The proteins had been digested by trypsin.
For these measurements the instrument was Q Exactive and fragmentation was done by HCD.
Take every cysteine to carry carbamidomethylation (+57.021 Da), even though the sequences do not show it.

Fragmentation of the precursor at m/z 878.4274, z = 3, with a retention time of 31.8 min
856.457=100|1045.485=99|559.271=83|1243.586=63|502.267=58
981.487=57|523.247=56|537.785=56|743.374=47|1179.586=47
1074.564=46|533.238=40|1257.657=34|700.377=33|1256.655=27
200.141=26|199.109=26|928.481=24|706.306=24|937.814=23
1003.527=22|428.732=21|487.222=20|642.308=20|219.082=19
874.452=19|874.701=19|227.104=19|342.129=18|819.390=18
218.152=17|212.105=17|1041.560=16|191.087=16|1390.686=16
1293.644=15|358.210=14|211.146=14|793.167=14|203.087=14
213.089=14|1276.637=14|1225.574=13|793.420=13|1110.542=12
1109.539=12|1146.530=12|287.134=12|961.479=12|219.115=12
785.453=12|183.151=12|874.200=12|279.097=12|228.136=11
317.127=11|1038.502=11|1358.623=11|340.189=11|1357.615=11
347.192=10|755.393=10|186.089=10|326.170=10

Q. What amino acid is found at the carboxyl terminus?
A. Residue: lysine (K).

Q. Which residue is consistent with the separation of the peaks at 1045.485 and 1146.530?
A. Measured gap 101.045 versus residue mass 101.048: a match to threonine (T).

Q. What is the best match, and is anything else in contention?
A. SMAKDPIIFAMANPTPEIM(ox)PDEAK
Confidence: 99%

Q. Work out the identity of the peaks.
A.
m/z 183.151: internal-PI-CO
m/z 186.089: internal-AN
m/z 191.087: a2
m/z 199.109: internal-PT
m/z 200.141: y2-H2O
m/z 203.087: internal-MA
m/z 211.146: internal-PI
m/z 212.105: internal-NP
m/z 213.089: internal-DP
m/z 218.152: y2
m/z 219.082: b2
m/z 219.115: internal-FA
m/z 227.104: internal-PE
m/z 317.127: internal-MAN
m/z 326.170: internal-DPI
m/z 340.189: internal-PEI
m/z 342.129: internal-PDE
m/z 347.192: y3
m/z 428.732: b8++
m/z 487.222: internal-PEIM(ox)
m/z 502.267: b9++
m/z 523.247: y9++
m/z 533.238: b5
m/z 537.785: b10++
m/z 559.271: y5
m/z 642.308: y6-CH4SO
m/z 706.306: y6
m/z 743.374: b7
m/z 755.393: y7-CH4SO
m/z 819.390: y7
m/z 856.457: b8
m/z 981.487: y9-CH4SO
m/z 1003.527: b9
m/z 1045.485: y9
m/z 1074.564: b10
m/z 1146.530: y10
m/z 1179.586: y11-CH4SO
m/z 1225.574: y11-H2O
m/z 1243.586: y11
m/z 1276.637: b12
m/z 1390.686: b13

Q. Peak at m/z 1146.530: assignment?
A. mz=1146.530; ion=y10; description=the last 10 residues (TPEIMPDEAK), charge 1+